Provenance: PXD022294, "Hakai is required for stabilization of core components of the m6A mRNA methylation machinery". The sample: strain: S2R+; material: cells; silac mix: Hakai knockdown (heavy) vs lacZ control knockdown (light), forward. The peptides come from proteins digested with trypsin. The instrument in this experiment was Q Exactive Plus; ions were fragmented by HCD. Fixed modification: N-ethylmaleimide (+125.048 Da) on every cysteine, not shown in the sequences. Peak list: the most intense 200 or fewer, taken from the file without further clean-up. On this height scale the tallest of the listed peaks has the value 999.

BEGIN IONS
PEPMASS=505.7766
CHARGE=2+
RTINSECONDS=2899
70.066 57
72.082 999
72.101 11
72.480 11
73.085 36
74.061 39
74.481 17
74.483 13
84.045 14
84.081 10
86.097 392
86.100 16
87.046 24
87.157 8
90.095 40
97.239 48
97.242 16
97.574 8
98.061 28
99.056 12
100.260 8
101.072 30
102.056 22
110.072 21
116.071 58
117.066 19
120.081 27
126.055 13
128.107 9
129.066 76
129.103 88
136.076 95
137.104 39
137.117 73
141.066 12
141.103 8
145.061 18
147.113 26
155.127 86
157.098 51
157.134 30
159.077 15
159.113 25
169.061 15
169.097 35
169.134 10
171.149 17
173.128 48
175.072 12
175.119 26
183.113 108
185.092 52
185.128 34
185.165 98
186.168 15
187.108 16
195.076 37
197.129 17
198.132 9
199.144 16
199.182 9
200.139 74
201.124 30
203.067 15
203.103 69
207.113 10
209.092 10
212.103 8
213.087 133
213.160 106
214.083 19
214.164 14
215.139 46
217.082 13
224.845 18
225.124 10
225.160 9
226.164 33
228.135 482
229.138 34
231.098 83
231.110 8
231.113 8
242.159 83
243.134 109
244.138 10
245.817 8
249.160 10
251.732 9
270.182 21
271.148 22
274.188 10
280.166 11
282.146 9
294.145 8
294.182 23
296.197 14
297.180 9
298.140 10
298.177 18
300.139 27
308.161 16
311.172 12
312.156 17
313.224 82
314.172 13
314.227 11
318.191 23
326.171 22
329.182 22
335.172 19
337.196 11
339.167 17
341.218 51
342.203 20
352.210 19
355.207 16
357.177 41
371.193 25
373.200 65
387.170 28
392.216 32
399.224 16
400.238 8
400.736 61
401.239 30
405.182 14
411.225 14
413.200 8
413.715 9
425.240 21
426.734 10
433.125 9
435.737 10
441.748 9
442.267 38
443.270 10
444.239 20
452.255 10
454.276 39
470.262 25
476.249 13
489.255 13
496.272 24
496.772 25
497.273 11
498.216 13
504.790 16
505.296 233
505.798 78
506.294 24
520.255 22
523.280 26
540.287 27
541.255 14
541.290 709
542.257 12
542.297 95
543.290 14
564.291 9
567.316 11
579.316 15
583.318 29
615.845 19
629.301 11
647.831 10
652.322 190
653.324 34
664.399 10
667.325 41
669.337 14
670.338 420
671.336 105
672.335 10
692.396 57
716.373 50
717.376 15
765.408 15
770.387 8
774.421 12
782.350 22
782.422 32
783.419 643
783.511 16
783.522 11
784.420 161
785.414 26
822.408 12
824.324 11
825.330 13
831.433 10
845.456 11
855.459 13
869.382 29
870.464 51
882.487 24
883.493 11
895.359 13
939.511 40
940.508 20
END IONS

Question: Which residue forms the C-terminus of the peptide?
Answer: K, that is, lysine.

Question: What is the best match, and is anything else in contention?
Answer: AGVLEPAMSK(+8), probability 0.99

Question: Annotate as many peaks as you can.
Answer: immonium P (70.066) | immonium V (72.082) | immonium V iso1 (73.085) | immonium E-H2O (84.045) | immonium L/I (86.097) | a2 (101.072) | immonium E (102.056) | b2 (129.066) | internal GV-CO (129.103) | y1-H2O (137.117) | internal PA-CO (141.103) | y1 (155.127) | internal GV (157.098) | internal PA (169.097) | internal VL-CO (185.165) | internal VL-CO iso1 (186.168) | a3 (200.139) | internal VL (213.160) | internal VL iso1 (214.164) | internal LE-CO (215.139) | internal LE-H2O (225.124) | b3 (228.135) | b3 iso1 (229.138) | y2 (242.159) | internal LE (243.134) | internal LE iso1 (244.138) | internal GVL (270.182) | y5^2+ (271.148) | internal EPA (298.140) | internal PAM (300.139) | a4 (313.224) | a4 iso1 (314.227) | b4 (341.218) | internal VLE (342.203) | y3 (373.200) | internal PAMS (387.170) | y7^2+ (392.216) | internal GVLE (399.224) | internal LEPA (411.225) | y8^2+ (441.748) | a5 (442.267) | a5 iso1 (443.270) | y4 (444.239) | b5-H2O (452.255) | b5 (470.262) | precursor-H2O^2+ (496.772) | precursor-H2O^2+ iso1 (497.273) | y5-H2O (523.280) | y5 (541.290) | y5 iso1 (542.297) | b6 (567.316) | y6-H2O (652.322) | y6-H2O iso1 (653.324) | y6 (670.338) | y6 iso1 (671.336) | y6 iso2 (672.335) | y7-H2O (765.408) | y7 (783.419) | y7 iso1 (784.420) | y8 (882.487) | y8 iso1 (883.493) | y9 (939.511) | y9 iso1 (940.508)

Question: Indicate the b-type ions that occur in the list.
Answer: b2, b3, b4, b5 and b6.